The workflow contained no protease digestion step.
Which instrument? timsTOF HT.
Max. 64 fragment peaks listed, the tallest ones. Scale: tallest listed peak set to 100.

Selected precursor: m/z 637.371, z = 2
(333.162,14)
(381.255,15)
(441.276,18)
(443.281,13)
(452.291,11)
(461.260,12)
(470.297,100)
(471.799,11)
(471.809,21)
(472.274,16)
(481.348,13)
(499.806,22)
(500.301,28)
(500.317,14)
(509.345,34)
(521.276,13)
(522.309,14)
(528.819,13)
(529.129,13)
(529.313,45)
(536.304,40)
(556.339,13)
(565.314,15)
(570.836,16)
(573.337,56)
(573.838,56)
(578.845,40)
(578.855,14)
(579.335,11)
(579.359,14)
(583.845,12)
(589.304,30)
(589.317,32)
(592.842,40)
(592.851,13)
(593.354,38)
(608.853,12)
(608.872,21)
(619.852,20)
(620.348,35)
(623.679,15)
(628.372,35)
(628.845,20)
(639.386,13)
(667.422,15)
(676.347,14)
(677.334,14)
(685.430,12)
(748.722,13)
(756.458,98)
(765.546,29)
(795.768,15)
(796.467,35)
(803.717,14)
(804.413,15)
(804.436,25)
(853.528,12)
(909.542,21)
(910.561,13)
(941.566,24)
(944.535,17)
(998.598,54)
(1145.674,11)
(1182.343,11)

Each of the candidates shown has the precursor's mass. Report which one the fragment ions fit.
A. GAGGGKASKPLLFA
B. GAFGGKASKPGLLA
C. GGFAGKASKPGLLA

Best fit: B
b and y ions matched: 4 for A, 14 for B and 10 for C.

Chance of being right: 0.99
Peak assignments: [(470.297, "y5"), (685.430, "y7 +SK"), (756.458, "y8 +A"), (941.566, "y10 +GK"), (998.598, "y11 +G"), (499.806, "y11++"), (1145.674, "y12 +F"), (573.337, "y12++"), (608.853, "y13++ +A"), (589.304, "b7"), (676.347, "b8 +S"), (804.436, "b9 +K"), (536.304, "b12++ +PGL"), (592.842, "b13++ +L"), (667.422, "y7-H2O"), (583.845, "b13-H2O++"), (628.372, "prec-H2O++"), (628.845, "prec-NH3++"), (573.838, "y12++ isotope")]